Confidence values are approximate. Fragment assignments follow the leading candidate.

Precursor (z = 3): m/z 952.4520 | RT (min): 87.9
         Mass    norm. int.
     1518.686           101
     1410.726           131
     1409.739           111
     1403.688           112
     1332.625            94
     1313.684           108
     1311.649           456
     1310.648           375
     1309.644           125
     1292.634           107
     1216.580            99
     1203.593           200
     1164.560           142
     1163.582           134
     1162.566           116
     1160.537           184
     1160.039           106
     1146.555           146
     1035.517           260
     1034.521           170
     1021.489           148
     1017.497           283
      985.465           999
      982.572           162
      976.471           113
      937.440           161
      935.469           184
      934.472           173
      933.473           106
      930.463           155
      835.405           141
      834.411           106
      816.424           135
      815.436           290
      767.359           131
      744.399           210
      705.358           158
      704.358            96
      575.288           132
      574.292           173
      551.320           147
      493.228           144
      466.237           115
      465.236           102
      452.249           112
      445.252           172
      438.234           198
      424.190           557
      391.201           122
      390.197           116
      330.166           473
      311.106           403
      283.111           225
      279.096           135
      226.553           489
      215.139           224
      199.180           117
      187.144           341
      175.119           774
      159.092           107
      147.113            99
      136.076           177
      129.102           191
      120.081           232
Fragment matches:
175.119  y1
445.252  y4
574.292  y5
744.399  y7
815.436  y8
930.463  y9
1017.497  y10
1332.625  y12
1518.686  y14
985.465  y18 2+
1160.039  y21 2+
1216.580  y22 2+
311.106  b2
424.190  b3
283.111  a2
452.249  internal PPEK
120.081  F immonium
136.076  Y immonium
159.092  W immonium
1160.537  y21 2+ M+1
Peptide call: M[Oxidation]YILFMAPPEKDAEWSDAGIEGVNR
Confidence: 99%
Molecular formula: C127H191N31O40S2 | Monoisotopic mass: 2854.3306 Da | Share of listed intensity explained: 42% | Bonds covered: 13 of 24 | Protein: Leucine--tRNA ligase (leuS, H9U9L7) | Protein's organism: Fervidobacterium pennivorans | Precursor neutral mass: 2854.334 Da

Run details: Origin (species): Fervidobacterium pennivorans DSM 9078. The sample: strain: DSM 9078; genome: CP003260. Peptides were produced with trypsin as the protease. Instrument: Orbitrap Exploris 480.